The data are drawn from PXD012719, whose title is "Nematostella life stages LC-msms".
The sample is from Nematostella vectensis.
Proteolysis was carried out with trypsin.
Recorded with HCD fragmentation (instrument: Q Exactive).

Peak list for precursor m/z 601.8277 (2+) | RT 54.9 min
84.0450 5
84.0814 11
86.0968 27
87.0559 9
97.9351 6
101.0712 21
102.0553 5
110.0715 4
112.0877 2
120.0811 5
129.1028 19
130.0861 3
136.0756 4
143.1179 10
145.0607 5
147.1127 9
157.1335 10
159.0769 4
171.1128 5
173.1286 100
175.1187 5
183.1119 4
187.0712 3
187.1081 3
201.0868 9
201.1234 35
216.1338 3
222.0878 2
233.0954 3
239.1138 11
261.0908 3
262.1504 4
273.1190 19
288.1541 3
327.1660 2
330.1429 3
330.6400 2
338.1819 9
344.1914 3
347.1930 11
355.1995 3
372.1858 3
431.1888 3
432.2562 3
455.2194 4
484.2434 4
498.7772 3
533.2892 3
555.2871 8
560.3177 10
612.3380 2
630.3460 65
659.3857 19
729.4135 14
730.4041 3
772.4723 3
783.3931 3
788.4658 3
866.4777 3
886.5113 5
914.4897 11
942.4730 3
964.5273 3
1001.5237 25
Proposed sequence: TSQNIVQAVSR [strong, 90%]
Chemical formula: C49H87N17O18; Calculated mass: 1201.6415 Da; Precursor mass error: -0.5 ppm; Intensity explained: 20%; Bonds covered: 7 of 10; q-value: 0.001; Protein's organism: Nematostella vectensis; Measured neutral mass: 1201.641 Da
Peaks accounted for:
84.0450 5 imm. Q-NH3
84.0814 11 ?
86.0968 27 imm. L/I
87.0559 9 imm. N
97.9351 6 ?
101.0712 21 imm. Q
102.0553 5 ?
110.0715 4 ?
112.0877 2 imm. R-NH3
120.0811 5 ?
129.1028 19 ?
130.0861 3 ?
136.0756 4 ?
143.1179 10 ?
145.0607 5 ?
147.1127 9 ?
157.1335 10 ?
159.0769 4 ?
171.1128 5 ?
173.1286 100 ?
175.1187 5 y1
183.1119 4 ?
187.0712 3 ?
187.1081 3 ?
201.0868 9 ?
201.1234 35 ?
216.1338 3 ?
222.0878 2 ?
233.0954 3 ?
239.1138 11 ?
261.0908 3 ?
262.1504 4 y2
273.1190 19 ?
288.1541 3 ?
327.1660 2 ?
330.1429 3 ?
330.6400 2 ?
338.1819 9 ?
344.1914 3 y3-NH3
347.1930 11 ?
355.1995 3 ?
372.1858 3 ?
431.1888 3 b4
432.2562 3 y4
455.2194 4 ?
484.2434 4 ?
498.7772 3 y9-H2O 2+
533.2892 3 ?
555.2871 8 ?
560.3177 10 y5
612.3380 2 ?
630.3460 65 ?
659.3857 19 y6
729.4135 14 ?
730.4041 3 ?
772.4723 3 y7
783.3931 3 ?
788.4658 3 ?
866.4777 3 ?
886.5113 5 y8
914.4897 11 ?
942.4730 3 ?
964.5273 3 ?
1001.5237 25 ?
Likely interfering peptide: SLSGQVPSVAEK, charge 2, m/z 601.32; its peaks: y1 147.1127, b2 201.1234, b3 288.1541, y3 347.1930, y5 533.2892, y6 630.3460, y7 729.4135, y9 914.4897, y10 1001.5237